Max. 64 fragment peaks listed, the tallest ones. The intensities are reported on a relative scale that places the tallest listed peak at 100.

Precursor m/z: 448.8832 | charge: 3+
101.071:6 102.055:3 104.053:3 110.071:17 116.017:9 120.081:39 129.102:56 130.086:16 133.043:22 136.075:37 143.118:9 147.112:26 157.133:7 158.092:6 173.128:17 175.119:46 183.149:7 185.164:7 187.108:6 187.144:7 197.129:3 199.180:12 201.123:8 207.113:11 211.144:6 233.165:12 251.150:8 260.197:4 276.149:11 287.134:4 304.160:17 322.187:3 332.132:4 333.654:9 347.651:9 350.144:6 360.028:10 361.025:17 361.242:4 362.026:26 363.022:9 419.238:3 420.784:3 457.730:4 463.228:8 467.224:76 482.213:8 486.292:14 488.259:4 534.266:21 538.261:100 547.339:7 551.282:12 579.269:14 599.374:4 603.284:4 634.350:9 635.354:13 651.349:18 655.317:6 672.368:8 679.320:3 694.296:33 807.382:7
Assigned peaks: 538.26 -> y4, 467.22 -> y3, 175.12 -> y1, 136.08 -> Imm-Y, 694.30 -> b6, 133.04 -> Imm-C(cam), 534.27 -> b5, 651.35 -> y5, 110.07 -> Imm-H, 304.16 -> y2, 579.27 -> internal PHLAC[+57.0215], 347.65 -> b6 2+, 251.15 -> internal HL, 482.21 -> internal HLAC[+57.0215], 463.23 -> b4, 807.38 -> b7, 158.09 -> y1-NH3, 350.14 -> b3, 332.13 -> b3-H2O, 287.13 -> y2-NH3, 322.19 -> internal HLA, 102.06 -> Imm-E, 419.24 -> internal PHLA
Call: DPHLAC[+57.0215]IAYER
Certainty: confident, 99%
Calculated mass: 1343.6292 Da
Cleavages seen: 8 of 10
Organism: Nasonia vitripennis
Order not fixed by the main ion series: D1-H3

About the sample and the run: Organism(s): Nasonia vitripennis. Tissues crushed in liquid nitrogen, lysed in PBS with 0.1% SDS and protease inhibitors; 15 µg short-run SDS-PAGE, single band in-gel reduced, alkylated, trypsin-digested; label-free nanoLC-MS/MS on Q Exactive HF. The protease used was trypsin. The mass spectrometer used for acquisition was Q Exactive HF.